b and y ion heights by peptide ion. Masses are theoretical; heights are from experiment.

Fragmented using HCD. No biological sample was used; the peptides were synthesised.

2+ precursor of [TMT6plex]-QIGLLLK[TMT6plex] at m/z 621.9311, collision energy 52
(358.229, 100%) <b1>
(376.276, 38%) <y1>
(443.320, 11%) <y6 2+>
(471.313, 17%) <b2>
(489.360, 18%) <y2>
(528.334, 50%) <b3>
(602.444, 8%) <y3>
(641.418, 21%) <b4>
(715.528, 2%) <y4>
(754.502, 5%) <b5>
(772.549, 4%) <y5>
(885.633, 2%) <y6>

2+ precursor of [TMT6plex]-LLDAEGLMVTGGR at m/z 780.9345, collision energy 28
(175.119, 13%) <y1>
(289.162, 4%) <y3>
(343.254, 49%) <b1>
(390.210, 7%) <y4>
(456.338, 24%) <b2>
(489.278, 5%) <y5>
(571.365, 100%) <b3>
(620.318, 5%) <y6>
(642.402, 11%) <b4>
(733.403, 4%) <y7>
(771.445, 30%) <b5>
(790.424, 32%) <y8>
(828.466, 8%) <b6>
(919.467, 9%) <y9>
(941.551, 13%) <b7>
(990.504, 68%) <y10>
(1072.591, 10%) <b8>
(1105.531, 19%) <y11>
(1171.659, 9%) <b9>
(1218.615, 27%) <y12>
(1386.750, 4%) <b12>

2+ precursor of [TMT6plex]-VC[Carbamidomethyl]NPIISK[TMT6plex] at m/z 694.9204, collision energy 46
(329.239, 81%) <b1>
(376.276, 35%) <y1>
(463.308, 62%) <y2>
(489.269, 67%) <b2>
(576.392, 37%) <y3>
(603.312, 100%) <b3>
(689.476, 8%) <y4>
(700.365, 31%) <b4>
(786.529, 24%) <y5>
(813.449, 22%) <b5>
(900.572, 1%) <y6>
(926.533, 5%) <b6>
(1013.565, 2%) <b7>
(1060.602, 1%) <y7>

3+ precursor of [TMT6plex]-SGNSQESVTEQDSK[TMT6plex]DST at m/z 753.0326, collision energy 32
(120.066, 5%) <y1>
(207.098, 6%) <y2>
(374.224, 4%) <b2>
(488.267, 41%) <b3>
(505.254, 15%) <y7 2+>
(575.299, 28%) <b4>
(620.299, 6%) <y9 2+>
(679.382, 23%) <y4>
(703.357, 64%) <b5>
(766.414, 75%) <y5>
(832.400, 77%) <b6>
(881.441, 100%) <y6>
(919.432, 92%) <b7>
(968.487, 18%) <b14 2+>
(1009.500, 54%) <y7>
(1018.500, 73%) <b8>
(1026.000, 15%) <b15 2+>
(1119.548, 23%) <b9>
(1138.542, 40%) <y8>
(1239.590, 60%) <y9>
(1248.591, 15%) <b10>
(1338.659, 7%) <y10>
(1425.691, 5%) <y11>

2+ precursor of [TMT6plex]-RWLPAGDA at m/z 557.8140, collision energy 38
(205.082, 11%) <y2>
(262.103, 4%) <y3>
(333.140, 3%) <y4>
(386.271, 13%) <b1>
(391.747, 21%) <b4 2+>
(427.266, 20%) <b5 2+>
(430.193, 27%) <y5>
(455.777, 13%) <b6 2+>
(513.290, 100%) <b7 2+>
(543.277, 2%) <y6>
(572.351, 7%) <b2>
(685.435, 12%) <b3>
(782.487, 1%) <b4>
(853.525, 3%) <b5>
(910.546, 4%) <b6>
(1025.573, 2%) <b7>

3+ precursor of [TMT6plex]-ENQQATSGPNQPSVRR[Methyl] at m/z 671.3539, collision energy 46
(189.135, 88%) <y1>
(314.698, 16%) <y5 2+>
(359.213, 69%) <b1>
(473.256, 87%) <b2>
(484.275, 7%) <y8 2+>
(556.302, 7%) <y10 2+>
(601.314, 100%) <b3>
(628.389, 20%) <y5>
(642.344, 5%) <y12 2+>
(729.373, 92%) <b4>
(800.410, 43%) <b5>
(901.458, 16%) <b6>
(912.464, 4%) <b15 2+>
(988.490, 10%) <b7>
(1045.511, 14%) <b8>
(1111.597, 5%) <y10>

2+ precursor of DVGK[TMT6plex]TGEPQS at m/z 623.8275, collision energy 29
(215.103, 3%) <b2>
(234.108, 6%) <y2>
(331.161, 98%) <y3>
(458.750, 8%) <b7 2+>
(507.277, 6%) <b8 2+>
(516.780, 4%) <y8 2+>
(571.306, 19%) <b9 2+>
(629.382, 12%) <b4>
(730.430, 8%) <b5>
(787.451, 4%) <b6>
(916.494, 100%) <b7>
(1032.552, 2%) <y8>